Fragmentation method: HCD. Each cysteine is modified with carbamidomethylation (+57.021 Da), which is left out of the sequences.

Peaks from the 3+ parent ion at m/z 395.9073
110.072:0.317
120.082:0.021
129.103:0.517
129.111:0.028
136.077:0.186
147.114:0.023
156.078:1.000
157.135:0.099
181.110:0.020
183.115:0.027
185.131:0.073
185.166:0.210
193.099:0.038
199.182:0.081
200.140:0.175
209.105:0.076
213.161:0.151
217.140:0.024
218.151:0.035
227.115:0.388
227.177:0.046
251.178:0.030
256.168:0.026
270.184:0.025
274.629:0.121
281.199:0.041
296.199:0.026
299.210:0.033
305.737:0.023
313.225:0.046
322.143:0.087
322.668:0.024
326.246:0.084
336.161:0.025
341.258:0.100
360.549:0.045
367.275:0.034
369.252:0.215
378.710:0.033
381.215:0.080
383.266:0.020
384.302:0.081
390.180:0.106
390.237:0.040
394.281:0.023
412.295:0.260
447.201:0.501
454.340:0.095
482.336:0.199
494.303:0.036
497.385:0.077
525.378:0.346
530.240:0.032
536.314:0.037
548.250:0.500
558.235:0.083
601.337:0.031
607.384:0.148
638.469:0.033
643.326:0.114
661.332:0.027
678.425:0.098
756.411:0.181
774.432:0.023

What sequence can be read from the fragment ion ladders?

The precursor at m/z 395.9073 with charge 3+ has a neutral mass of 1184.700 Da.

y series, read from the C-terminus, beginning at water plus a proton (19.018):
y1 156.078: +137.060 = H
y2 227.115: +71.037 = A
y3 390.180: +163.065 = Y
y4 447.201: +57.021 = G
y5 548.250: +101.049 = T
y6 661.332: +113.082 = L/I
What is left from the last y ion to MH+: 524.38 = a gap, left open

b ladder as read from the N-terminus, with a proton (1.007) as the base:
b2 200.140: +199.133 = a gap, perhaps A + K
b3 299.210: +99.070 = V
b4 412.295: +113.085 = L/I
b5 525.378: +113.083 = L/I
b6 638.469: +113.091 = L/I

Partial sequence: [199.133]VLLLTGYAH. L is written for L/I.

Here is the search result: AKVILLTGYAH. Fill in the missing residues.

199.133 = AK (calculated 199.132)
Peptide mass: 1184.692 Da (calculated).

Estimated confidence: 0.99
Assigned peaks: y1 at 156.078, y4 at 447.201, y5 at 548.250, y2 at 227.115, b5 at 525.378, Imm-H at 110.072, b4 at 412.295, internal VI-CO at 185.166, Imm-Y at 136.077, y7-H2O at 756.411, b2 at 200.140, internal VI at 213.161, y5^2+ at 274.629, y6-H2O at 643.326, y3 at 390.180, internal KVI at 341.258, internal KVIL at 454.340, internal TGY at 322.143, internal VIL at 326.246, a4 at 384.302, internal IL-CO at 199.182, a5 at 497.385, y2-H2O at 209.105, internal IL at 227.177, b3-H2O at 281.199, b3 at 299.210, b6 at 638.469, y7-H2O^2+ at 378.710, y5-H2O at 530.240, b2-NH3 at 183.115, y6 at 661.332, b4-H2O at 394.281